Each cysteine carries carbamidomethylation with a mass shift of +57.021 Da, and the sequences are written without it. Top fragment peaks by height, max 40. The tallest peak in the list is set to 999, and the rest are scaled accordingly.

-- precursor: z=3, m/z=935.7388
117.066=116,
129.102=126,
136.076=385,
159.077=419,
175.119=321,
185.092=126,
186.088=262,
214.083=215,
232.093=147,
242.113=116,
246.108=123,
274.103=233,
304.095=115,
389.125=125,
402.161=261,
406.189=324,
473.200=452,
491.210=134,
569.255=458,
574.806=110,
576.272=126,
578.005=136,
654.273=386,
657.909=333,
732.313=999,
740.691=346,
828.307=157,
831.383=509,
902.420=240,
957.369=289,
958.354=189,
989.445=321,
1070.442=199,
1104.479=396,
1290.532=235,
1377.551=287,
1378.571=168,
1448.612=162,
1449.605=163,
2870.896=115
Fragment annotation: y1 +R at 175.119, y3 +CA at 406.189, y4 +Y at 569.255, y5 +Y at 732.313, y6 +V at 831.383, y7 +A at 902.420, y8 +S at 989.445, y9 +D at 1104.479, DSA internal at 274.103, imm Y at 136.076
Possible sequences: {"KSSSTAYM(ox)QLSSPTSEDSAVYYCAR": "90%"}
Modifications: oxidation on M8
Chemical formula: C117H181N31O45S2
Calculated mass: 2804.2269 Da
Precursor mass error: -11.5 ppm
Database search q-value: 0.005
Observed mass: 2804.195 Da
Order not fixed by the main ion series: K1-E16, C23-A24

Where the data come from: Proteolysis was carried out with trypsin. Mass spectrometer: Q Exactive HF. Fragmentation method: HCD.